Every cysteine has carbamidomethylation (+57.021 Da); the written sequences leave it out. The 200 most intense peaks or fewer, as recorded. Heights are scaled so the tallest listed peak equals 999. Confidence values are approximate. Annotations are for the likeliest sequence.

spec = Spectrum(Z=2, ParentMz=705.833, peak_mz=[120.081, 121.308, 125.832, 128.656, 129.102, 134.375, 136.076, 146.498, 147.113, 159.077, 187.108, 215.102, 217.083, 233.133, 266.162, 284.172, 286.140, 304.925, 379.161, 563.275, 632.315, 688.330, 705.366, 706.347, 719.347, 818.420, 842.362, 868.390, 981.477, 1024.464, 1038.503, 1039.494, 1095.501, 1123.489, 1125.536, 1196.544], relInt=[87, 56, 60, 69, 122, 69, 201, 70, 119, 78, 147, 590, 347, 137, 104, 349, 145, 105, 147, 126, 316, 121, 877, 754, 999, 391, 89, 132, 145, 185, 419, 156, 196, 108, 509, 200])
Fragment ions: 129.102 y1-H2O, 136.076 imm. Y, 147.113 y1, 159.077 AS internal, 187.108 a2, 215.102 b2, 266.162 y2-H2O, 284.172 y2, 286.140 b3, 379.161 ASGY internal, 563.275 y10++, 632.315 y5, 719.347 y6, 818.420 y7, 981.477 y8, 1038.503 y9, 1125.536 y10
Possible identities: {"VDASGYVSGYQHK": "firm"}
Mods: none; Chemical formula: C62H91N17O21; Theoretical neutral mass: 1409.6575 Da; Matched intensity: 56%; Bonds covered: 9 of 12; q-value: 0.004; Neutral mass: 1409.651 Da

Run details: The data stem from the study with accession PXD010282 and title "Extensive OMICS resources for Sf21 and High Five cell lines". Species listed for the study: Spodoptera frugiperda and Trichoplusia ni. Sample details: strain: High Five; material: cells; extract: tryptic peptides, high pH reversed-phase prefractionated; method: MaxQuant Andromeda peak list, HCD FTMS. Proteins were digested with trypsin. Fragment peaks have been charge-reduced to 1+ wherever their charge could be determined.